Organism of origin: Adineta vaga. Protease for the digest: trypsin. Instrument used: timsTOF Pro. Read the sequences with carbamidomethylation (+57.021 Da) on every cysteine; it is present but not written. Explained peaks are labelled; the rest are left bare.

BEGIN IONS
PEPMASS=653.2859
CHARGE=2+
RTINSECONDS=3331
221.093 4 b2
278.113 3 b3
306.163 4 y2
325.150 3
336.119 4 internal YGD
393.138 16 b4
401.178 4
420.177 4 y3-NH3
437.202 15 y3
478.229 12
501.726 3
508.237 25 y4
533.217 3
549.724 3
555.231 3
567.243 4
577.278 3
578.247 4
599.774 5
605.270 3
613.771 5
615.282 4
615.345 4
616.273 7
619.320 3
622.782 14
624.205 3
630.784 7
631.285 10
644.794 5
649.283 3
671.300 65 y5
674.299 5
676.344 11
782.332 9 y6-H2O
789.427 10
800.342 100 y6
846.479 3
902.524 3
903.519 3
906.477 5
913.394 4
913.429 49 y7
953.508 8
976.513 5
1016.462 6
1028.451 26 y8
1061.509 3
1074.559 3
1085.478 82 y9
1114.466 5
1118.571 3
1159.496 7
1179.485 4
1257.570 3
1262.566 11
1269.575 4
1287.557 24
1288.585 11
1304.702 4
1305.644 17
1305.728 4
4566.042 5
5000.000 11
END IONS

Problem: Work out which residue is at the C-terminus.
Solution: It is arginine (R).

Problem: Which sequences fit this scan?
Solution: GYGDIEYAMMR
Est. probability: 99%

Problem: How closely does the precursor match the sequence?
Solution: A theoretical m/z of 653.2837 puts the error at +3.3 ppm.